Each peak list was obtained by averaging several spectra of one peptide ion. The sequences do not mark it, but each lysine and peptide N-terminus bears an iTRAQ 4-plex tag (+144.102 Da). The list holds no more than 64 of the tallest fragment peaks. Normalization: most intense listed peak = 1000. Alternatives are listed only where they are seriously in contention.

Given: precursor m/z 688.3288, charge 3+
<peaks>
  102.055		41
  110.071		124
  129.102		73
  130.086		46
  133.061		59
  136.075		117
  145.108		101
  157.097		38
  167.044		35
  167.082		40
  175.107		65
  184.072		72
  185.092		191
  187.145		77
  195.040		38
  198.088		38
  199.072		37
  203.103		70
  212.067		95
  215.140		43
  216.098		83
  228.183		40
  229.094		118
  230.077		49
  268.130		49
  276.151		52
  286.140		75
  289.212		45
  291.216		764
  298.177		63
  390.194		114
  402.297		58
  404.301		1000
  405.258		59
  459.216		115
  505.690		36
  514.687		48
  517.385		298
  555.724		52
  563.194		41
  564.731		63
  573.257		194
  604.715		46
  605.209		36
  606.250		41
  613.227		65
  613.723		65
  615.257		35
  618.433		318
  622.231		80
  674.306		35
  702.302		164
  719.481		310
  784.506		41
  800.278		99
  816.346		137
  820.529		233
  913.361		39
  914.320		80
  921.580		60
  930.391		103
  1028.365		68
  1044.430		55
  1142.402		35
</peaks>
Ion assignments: 291.216 [y1 +K]; 404.301 [y2 +I]; 517.385 [y3 +I]; 618.433 [y4 +T]; 719.481 [y5 +T]; 820.529 [y6 +T]; 921.580 [y7 +T]; 276.151 [b1 +M]; 390.194 [b2 +N]; 800.278 [b5 +S[+79.9663]NE]; 914.320 [b6 +N]; 1028.365 [b7 +N]; 1142.402 [b8 +N]; 459.216 [b3-H3PO4]; 573.257 [b4-H3PO4]; 702.302 [b5-H3PO4]; 816.346 [b6-H3PO4]; 930.391 [b7-H3PO4]; 1044.430 [b8-H3PO4]; 175.107 [internal-TT-CO]; 185.092 [internal-TT-H2O]; 187.145 [internal-TI-CO]; 198.088 [internal-NT-H2O]; 203.103 [internal-TT]; 215.140 [internal-TI]; 216.098 [internal-NT]; 229.094 [internal-NN]; 102.055 [immonium E]; 145.108 [intact tag]
Best candidate: MNS[+79.9663]NENNNTTTTIIK, probability 99%
Modifications: phosphorylation on S3 | Molecular formula: C75[13C]6H140N23[15N]2O33PS | Monoisotopic mass: 2061.9646 Da | Residues the ladder does not order: S3-E5

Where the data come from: The sample under study is from Plasmodium falciparum. Fragmentation type: HCD.